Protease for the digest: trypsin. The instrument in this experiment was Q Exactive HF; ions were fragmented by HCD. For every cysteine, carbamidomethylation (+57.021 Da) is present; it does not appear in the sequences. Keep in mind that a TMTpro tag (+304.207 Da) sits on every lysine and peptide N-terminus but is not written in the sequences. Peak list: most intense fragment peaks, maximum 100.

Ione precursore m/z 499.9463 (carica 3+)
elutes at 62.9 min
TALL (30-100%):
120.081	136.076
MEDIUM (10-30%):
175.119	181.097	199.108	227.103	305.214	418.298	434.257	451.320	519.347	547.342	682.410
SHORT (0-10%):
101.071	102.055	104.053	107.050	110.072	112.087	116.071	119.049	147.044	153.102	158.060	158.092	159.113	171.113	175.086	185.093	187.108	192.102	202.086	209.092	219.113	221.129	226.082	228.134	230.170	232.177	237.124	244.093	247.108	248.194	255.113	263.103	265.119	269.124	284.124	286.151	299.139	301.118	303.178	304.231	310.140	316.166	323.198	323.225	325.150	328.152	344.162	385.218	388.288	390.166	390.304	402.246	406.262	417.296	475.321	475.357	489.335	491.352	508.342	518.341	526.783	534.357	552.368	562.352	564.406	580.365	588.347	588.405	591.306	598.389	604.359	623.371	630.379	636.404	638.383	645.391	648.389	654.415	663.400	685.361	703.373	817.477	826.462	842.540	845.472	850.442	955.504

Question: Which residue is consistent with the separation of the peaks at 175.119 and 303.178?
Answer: Delta = 128.059; match: glutamine (Q) (residue mass 128.059).

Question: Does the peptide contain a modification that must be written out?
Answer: Negative.

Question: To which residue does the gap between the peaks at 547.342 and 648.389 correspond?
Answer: For a gap of 101.047, the match is threonine (T), with residue mass 101.048.

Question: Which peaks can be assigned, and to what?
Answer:
175.119 y(1) +R
303.178 y(2) +Q
402.246 y(3) +V
588.347 y(5) +SV
703.373 y(6) +D
850.442 y(7) +F
434.257 b(1) +E
547.342 b(2) +L
648.389 b(3) +T
158.092 y(1)-NH3
286.151 y(2)-NH3
385.218 y(3)-NH3
685.361 y(6)-H2O
630.379 b(3)-H2O
406.262 a(1)
519.347 a(2)
101.071 Q immonium
102.055 E immonium
112.087 R-NH3 immonium
120.081 F immonium
305.214 intact tag

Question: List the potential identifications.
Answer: ELTFDSVVQR 0.99

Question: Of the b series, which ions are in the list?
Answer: b1, b2 and b3.

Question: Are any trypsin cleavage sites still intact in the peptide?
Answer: None were missed.

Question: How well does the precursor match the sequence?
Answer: m/z (calc) = 499.9459; error = +0.7 ppm.

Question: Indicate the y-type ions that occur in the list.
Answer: y1, y2, y3, y5, y6 and y7.